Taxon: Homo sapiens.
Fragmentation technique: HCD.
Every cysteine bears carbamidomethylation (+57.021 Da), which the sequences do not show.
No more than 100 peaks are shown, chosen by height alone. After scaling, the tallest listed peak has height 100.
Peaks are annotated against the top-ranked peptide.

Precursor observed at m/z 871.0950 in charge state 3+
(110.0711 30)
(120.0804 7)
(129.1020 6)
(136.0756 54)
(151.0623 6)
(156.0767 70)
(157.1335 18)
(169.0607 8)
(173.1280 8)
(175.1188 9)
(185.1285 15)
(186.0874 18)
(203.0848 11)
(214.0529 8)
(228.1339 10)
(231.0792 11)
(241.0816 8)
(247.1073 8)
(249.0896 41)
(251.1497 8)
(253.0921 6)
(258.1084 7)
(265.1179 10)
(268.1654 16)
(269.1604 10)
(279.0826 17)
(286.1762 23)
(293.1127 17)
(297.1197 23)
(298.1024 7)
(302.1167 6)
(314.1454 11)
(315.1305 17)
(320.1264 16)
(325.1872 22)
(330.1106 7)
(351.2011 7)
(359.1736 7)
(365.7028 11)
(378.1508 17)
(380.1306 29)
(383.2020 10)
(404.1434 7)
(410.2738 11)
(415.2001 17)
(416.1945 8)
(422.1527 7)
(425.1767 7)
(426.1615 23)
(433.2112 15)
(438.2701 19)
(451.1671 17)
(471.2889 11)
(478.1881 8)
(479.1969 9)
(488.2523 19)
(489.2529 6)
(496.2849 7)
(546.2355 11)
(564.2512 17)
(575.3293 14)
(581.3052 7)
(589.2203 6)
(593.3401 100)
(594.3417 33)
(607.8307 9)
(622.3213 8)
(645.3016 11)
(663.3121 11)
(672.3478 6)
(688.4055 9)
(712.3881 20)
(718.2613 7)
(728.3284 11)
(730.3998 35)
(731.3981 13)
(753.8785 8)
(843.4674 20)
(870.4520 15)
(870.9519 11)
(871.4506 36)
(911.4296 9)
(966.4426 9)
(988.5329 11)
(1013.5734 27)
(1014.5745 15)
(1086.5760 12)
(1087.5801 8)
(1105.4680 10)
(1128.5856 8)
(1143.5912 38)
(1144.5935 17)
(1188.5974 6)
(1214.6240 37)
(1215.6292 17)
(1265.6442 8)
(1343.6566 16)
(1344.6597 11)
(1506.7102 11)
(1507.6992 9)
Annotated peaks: y1 156.0767, y2 269.1604, y3 383.2020, y4 496.2849, y5 593.3401, y6 730.3998, y6++ 365.7028, y12++ 607.8307, y13++ 672.3478, y14++ 753.8785, b2 185.1285, b3 286.1762, b4 433.2112, b5 564.2512, b6 663.3121, y2-H2O 251.1497, b3-H2O 268.1654, b4-H2O 415.2001, b5-H2O 546.2355, b6-H2O 645.3016, a2 157.1335, int. AGG 186.0874, int. EAG 258.1084, int. GQE-H2O 297.1197, int. ATM[Oxidation]-H2O 302.1167, int. QGQ 314.1454, int. GQE 315.1305, int. ATM[Oxidation] 320.1264, int. PLN 325.1872, int. MVQ 359.1736, int. M[Oxidation]MV 378.1508, int. TM[Oxidation]M 380.1306, int. EYE-H2O 404.1434, int. MVQG 416.1945, int. EYE 422.1527, int. PLNL 438.2701, int. ATM[Oxidation]M 451.1671, int. TM[Oxidation]MV 479.1969, imm H 110.0711, imm Y 136.0756, y5 13C 594.3417, y6 13C 731.3981
Assignment: LATM[Oxidation]MVQGQEYEAGGSVIHPLNLH [0.98]
Formula: C113H179N31O36S2; Mass error: +2.3 ppm; Bond coverage: 14 of 23; Protein's organism: Homo sapiens; Residues the ladder does not order: L1-A2, Q7-E10, A13-I18